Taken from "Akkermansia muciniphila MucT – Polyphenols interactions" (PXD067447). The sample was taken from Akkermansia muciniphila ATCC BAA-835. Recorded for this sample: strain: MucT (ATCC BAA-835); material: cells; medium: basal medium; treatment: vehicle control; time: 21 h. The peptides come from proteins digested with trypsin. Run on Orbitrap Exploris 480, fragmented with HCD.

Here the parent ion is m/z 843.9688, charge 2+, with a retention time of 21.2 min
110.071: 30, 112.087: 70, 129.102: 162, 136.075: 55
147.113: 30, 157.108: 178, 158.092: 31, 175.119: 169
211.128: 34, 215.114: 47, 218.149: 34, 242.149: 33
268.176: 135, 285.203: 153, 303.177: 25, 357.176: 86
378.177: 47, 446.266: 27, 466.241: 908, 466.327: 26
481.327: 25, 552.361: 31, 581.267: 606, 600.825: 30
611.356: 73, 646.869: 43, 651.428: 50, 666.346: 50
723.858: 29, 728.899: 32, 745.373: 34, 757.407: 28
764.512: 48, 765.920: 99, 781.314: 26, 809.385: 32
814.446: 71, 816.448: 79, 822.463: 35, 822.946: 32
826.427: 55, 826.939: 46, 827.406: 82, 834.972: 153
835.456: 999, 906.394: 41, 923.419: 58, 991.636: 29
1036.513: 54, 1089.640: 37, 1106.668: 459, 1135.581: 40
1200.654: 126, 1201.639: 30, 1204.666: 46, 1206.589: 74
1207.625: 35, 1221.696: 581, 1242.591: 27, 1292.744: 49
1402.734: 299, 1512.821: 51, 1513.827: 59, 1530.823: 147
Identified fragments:
* 835.456 = precursor-NH3^2
* 466.241 = y4
* 581.267 = y5
* 1221.696 = b11
* 1106.668 = b10
* 1402.734 = y13
* 157.108 = y1-H2O
* 175.119 = y1
* 285.203 = b2
* 834.972 = precursor-H2O^2
* 1530.823 = y14
* 268.176 = b2-NH3
* 765.920 = y14^2
* 1206.589 = y11
* 611.356 = b11^2
* 112.087 = immonium R-NH3
* 1513.827 = y14-NH3
* 923.419 = y8
* 136.075 = immonium Y
* 1036.513 = y9
* 1512.821 = b14
* 651.428 = b6
* 1292.744 = b12
* 764.512 = b7
* 378.177 = y3-NH3
* 215.114 = y2-NH3
* 1204.666 = b11-NH3
* 646.869 = b12^2
* 906.394 = y8-NH3
* 1135.581 = y10
* 1089.640 = b10-NH3
* 809.385 = y7
* 552.361 = b5
* 158.092 = y1-NH3
* 991.636 = b9
* 757.407 = y14-NH3^2
* 481.327 = b4
ID: RKPVAVINIDDAYGR (prob. 99%)
Modifications: none
Molecular formula: C74H123N23O22
Calculated monoisotopic mass: 1685.9213 Da
Matched intensity: 82%
Source protein: UDP-N-acetylmuramoyl-L-alanyl-D-glutamate--2,6-diaminopimelate ligase (murE, B2UPL3)
Position in protein: 237-251
Species: Akkermansia muciniphila
Residues whose order the peaks leave open: P3-V4, Y13-G14